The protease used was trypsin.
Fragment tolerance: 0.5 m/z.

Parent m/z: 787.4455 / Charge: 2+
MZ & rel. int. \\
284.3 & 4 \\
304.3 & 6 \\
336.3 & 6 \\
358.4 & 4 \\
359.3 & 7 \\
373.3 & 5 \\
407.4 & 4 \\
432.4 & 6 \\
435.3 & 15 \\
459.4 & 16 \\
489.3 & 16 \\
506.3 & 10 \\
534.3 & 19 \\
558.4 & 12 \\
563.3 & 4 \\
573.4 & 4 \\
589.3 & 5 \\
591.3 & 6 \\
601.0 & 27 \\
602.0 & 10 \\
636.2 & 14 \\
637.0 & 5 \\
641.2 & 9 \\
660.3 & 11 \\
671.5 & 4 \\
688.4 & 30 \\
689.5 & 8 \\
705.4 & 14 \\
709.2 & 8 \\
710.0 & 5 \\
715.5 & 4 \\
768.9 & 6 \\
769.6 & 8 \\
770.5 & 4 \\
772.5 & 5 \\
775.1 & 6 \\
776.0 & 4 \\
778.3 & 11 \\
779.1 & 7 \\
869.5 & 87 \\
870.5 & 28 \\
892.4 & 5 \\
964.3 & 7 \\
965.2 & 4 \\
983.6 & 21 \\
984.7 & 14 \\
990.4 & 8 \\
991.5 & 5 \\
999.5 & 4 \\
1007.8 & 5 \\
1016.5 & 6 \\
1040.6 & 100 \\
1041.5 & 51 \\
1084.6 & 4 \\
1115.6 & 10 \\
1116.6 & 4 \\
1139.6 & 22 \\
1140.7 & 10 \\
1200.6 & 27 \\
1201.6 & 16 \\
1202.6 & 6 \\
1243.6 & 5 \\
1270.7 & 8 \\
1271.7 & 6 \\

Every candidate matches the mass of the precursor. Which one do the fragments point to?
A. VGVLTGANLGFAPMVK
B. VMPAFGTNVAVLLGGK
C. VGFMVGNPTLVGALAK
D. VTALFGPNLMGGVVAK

VGFMVGNPTLVGALAK (C). How many b and y ions does each candidate match? 2 for A, 2 for B, 19 for C and 1 for D.

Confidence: almost certain
Assigned peaks:
mz,ion
435.3,b4 or y9^2+
459.4,y5
506.3,a5
534.3,b5
558.4,y6
563.3,a6
573.4,b6-H2O
591.3,b6
636.2,y13^2+
671.5,y7
688.4,b7-NH3
689.5,b7-NH3 iso1
705.4,b7
772.5,y8
778.3,prec-H2O^2+
869.5,y9
870.5,y9 iso1
983.6,y10
984.7,y10 iso1
999.5,b10-NH3
1016.5,b10
1040.6,y11
1041.5,y11 iso1
1115.6,b11
1116.6,b11 iso1
1139.6,y12
1140.7,y12 iso1
1243.6,b13
1270.7,y13
1271.7,y13 iso1